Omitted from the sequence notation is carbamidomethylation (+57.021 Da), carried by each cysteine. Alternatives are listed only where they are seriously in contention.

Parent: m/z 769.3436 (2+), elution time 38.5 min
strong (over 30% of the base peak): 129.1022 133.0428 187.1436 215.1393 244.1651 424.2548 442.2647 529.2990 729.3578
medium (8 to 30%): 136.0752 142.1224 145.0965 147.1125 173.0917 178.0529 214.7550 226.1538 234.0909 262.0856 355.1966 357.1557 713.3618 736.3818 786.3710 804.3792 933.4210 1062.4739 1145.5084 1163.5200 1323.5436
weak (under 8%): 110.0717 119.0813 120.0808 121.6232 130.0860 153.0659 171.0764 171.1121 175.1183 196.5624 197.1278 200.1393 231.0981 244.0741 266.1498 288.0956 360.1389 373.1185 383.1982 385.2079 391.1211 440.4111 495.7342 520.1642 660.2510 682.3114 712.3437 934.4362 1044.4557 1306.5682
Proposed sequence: ITCTEEGW(diox)SPTPK (fairly high, 90%)
Molecular formula: C65H100N16O25S
Error: -2.6 ppm
Residues the ladder does not order: I1-T2, G7-W8, P10-T11
Labelled peaks:
y1	147.1125
y2	244.1651
y4	442.2647
y5	529.2990
y7	804.3792
y8	933.4210
y9	1062.4739
y10	1163.5200
y11	1323.5436
b2	215.1393
y1-H2O	129.1022
y1-NH3	130.0860
y2-H2O	226.1538
y4-H2O	424.2548
y6-H2O	729.3578
y7-H2O	786.3710
y9-H2O	1044.4557
y10-H2O	1145.5084
b2-H2O	197.1278
b3-H2O	357.1557
a2	187.1436
internal-TE	231.0981
internal-TC-CO	234.0909
internal-TC-H2O	244.0741
internal-TC	262.0856
internal-TEE	360.1389
immonium C(cam)	133.0428

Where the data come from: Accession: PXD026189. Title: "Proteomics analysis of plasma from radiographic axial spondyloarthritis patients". Sample source (organism): Homo sapiens. The digesting enzyme was trypsin. The measurements were made on Q Exactive HF.